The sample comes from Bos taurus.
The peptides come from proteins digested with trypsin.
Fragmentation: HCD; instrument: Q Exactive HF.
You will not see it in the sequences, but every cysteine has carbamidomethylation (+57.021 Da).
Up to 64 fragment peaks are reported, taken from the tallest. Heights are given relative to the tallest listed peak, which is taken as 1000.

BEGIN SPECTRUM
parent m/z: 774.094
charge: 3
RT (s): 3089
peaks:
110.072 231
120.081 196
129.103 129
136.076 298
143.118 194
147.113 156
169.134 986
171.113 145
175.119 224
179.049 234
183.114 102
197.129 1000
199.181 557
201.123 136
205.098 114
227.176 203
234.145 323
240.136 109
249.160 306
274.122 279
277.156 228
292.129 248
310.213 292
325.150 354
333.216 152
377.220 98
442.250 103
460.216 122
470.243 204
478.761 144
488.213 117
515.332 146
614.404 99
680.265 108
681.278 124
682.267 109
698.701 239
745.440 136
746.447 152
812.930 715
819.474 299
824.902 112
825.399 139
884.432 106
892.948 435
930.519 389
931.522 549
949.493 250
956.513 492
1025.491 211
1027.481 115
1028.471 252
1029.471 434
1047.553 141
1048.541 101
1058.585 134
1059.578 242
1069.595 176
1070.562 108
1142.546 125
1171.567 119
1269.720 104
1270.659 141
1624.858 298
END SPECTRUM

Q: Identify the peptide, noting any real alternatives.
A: LLPVICPEESLIHSSAQIVSK
P(correct): 0.99
Not ruled out: none in contention

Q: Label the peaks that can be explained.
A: 147.11 -> y1; 234.15 -> y2; 333.22 -> y3; 956.51 -> y9; 478.76 -> y9^2+; 1069.60 -> y10; 1269.72 -> y12; 1624.86 -> y15; 812.93 -> y15^2+; 892.95 -> y16^2+; 949.49 -> y17^2+; 1047.55 -> y19^2+; 698.70 -> y19^3+; 227.18 -> b2; 129.10 -> y1-H2O; 884.43 -> y16-NH3^2+; 199.18 -> a2; 310.21 -> int LPV; 470.24 -> int PVIC; 110.07 -> imm(H)